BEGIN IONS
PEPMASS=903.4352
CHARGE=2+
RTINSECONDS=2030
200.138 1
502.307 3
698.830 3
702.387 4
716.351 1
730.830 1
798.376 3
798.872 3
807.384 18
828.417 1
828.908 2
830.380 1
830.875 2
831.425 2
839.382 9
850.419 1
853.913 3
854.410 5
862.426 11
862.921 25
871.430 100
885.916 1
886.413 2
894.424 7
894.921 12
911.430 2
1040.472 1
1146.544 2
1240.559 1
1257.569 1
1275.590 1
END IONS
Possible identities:
#1 QVM(+15.99)REWEEAERQAK (0.99)
Formula: C75H120N24O26S
Theoretical neutral mass: 1804.8526 Da
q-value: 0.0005
Protein match: Amyloid-beta precursor protein (APP, P05067)
Protein positions: 408-421
Protein's organism: Homo sapiens
Peak identities: 200.138 is a2; 502.307 is y4; 702.387 is y6; 716.351 is y11++; 730.830 is b11++; 830.380 is b13++; 830.875 is b13++ iso1; 831.425 is y7; 871.430 is prec-CH4SO++; 894.424 is prec-H2O++; 894.921 is prec-NH3++; 911.430 is b7-CH4SO; 1040.472 is b8-CH4SO; 1146.544 is y9; 1240.559 is b10-CH4SO; 1257.569 is y10-H2O; 1275.590 is y10

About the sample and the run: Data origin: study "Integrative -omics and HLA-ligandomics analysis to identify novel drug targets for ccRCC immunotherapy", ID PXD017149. The sample was obtained from Homo sapiens. Sample conditions: material: tumor tissue; clinical group: clear cell renal cell carcinoma; extract: HLA class II peptides (Tü39 and L243 immunoprecipitation). The peptides were measured without protease digestion. The instrument in this experiment was LTQ Orbitrap; ions were fragmented by HCD.